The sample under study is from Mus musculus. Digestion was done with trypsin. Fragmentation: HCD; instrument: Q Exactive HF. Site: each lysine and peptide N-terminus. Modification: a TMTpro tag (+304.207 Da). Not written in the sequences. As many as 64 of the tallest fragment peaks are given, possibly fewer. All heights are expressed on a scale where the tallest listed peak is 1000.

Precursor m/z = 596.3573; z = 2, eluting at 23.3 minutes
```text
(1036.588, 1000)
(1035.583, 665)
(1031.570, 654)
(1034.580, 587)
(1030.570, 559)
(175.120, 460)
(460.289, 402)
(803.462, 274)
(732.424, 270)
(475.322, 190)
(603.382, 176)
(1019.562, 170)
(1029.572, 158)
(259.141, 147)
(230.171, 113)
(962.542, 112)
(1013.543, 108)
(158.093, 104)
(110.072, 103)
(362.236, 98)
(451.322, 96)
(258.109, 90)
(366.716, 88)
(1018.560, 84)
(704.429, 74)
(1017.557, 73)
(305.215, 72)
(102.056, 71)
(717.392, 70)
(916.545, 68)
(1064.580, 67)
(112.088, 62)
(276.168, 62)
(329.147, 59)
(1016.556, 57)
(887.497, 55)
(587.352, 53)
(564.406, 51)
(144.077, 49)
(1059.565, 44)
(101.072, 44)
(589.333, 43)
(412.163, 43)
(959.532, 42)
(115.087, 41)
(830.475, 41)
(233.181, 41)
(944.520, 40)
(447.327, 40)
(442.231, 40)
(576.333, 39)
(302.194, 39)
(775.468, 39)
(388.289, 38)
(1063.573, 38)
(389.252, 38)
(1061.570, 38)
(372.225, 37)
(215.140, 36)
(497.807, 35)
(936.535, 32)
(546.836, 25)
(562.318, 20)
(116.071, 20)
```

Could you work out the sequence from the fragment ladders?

Precursor m/z 596.3573, charge 2+, neutral mass 1190.700 Da.

Reading the y ions from the C-terminus, with water plus a proton (19.018) as the start:
y1 175.120: +156.102 = R
y2 276.168: +101.048 = T
y3 389.252: +113.084 = L/I
y4 460.289: +71.037 = A
y5 589.333: +129.044 = E
y6 717.392: +128.059 = Q
y7 830.475: +113.083 = L/I
Difference between MH+ and the last y ion: 361.23 = G with the terminal +304.21

The b-ion series, read from the N-terminus, with a start of 1.007 (one proton):
b1 362.236: +361.229 = G with the terminal +304.21
b2 475.322: +113.086 = L/I
b3 603.382: +128.060 = Q
b4 732.424: +129.042 = E
b5 803.462: +71.038 = A
b6 916.545: +113.083 = L/I
Beyond the last b ion, up to the whole peptide (MH+, less water): 257.15 = maybe R + T; order not shown

Peptide matched to the spectrum: GIQEALTR, computed mass 1190.694 Da. The steps do not tell L from I, so the letters chosen there are not shown by the ladders.

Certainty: 0.99
Ion assignments: 175.120 is y1 | 460.289 is y4 | 803.462 is b5 | 732.424 is b4 | 475.322 is b2 | 603.382 is b3 | 259.141 is y2-NH3 | 158.093 is y1-NH3 | 362.236 is b1 | 704.429 is a4 | 305.215 is tag ion | 102.056 is imm. E | 717.392 is y6 | 916.545 is b6 | 112.088 is imm. R-NH3 | 276.168 is y2 | 329.147 is internal QEA | 587.352 is parent-H2O 2+ | 101.072 is imm. Q | 589.333 is y5 | 830.475 is y7 | 447.327 is a2 | 442.231 is internal IQEA | 775.468 is a5 | 389.252 is y3 | 372.225 is y3-NH3